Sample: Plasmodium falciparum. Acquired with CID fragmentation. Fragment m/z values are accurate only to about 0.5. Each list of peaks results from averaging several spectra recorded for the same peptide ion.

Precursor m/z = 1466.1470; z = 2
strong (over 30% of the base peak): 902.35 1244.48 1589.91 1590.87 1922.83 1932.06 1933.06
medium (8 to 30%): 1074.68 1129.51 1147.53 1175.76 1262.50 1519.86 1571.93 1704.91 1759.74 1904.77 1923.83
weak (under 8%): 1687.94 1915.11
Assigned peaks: 902.35 b7-H3PO4 | 1074.68 y10 | 1129.51 b9-H3PO4 | 1175.76 y11 | 1244.48 b10-H3PO4 | 1571.93 y16-H2O | 1589.91 y16 | 1590.87 y16 13C | 1687.94 y17-NH3 | 1704.91 y17 | 1759.74 b16-H3PO4 | 1915.11 y19-NH3 | 1922.83 b17-H3PO4 | 1923.83 b17-H3PO4 13C | 1932.06 y19 | 1933.06 y19 13C
Potential peptides:
- (+42.01)-S(+79.97)DHEMYDNIDAGASQTYPVQAGAIKK	55%
- something unlisted	45%